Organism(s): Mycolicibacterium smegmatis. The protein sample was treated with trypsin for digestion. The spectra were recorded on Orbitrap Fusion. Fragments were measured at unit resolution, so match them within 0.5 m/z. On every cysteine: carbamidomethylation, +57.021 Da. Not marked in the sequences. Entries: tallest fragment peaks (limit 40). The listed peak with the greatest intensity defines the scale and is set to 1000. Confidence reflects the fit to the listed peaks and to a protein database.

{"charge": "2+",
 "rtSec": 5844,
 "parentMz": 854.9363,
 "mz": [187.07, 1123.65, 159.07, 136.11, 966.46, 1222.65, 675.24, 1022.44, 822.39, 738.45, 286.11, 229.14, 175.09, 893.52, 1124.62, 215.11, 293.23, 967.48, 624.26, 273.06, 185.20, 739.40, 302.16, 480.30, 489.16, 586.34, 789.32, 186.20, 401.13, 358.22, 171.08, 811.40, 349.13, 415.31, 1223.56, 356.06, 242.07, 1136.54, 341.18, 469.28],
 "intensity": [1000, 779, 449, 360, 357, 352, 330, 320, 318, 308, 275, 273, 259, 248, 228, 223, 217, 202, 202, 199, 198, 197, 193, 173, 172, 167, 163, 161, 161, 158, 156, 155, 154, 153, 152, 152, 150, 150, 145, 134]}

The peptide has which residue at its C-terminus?
Arginine, written R.

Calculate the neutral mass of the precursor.
The neutral mass is 1707.858 Da, from (m/z − 1.00728) × 2.

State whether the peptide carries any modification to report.
No reportable modification.

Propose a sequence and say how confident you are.
TLSGQVTEAFWNSIR, 99%

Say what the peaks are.
159.07: immonium W | 175.09: y1 | 187.07: a2 | 215.11: b2 | 302.16: b3 | 341.18: b4-H2O | 358.22: y3-NH3 | 469.28: b5-H2O | 489.16: y4 | 586.34: b6 | 675.24: y5 | 822.39: y6 | 893.52: y7 | 1022.44: y8 | 1123.65: y9 | 1124.62: y9 iso1 | 1222.65: y10 | 1223.56: y10 iso1

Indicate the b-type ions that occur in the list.
b2, b3 and b6.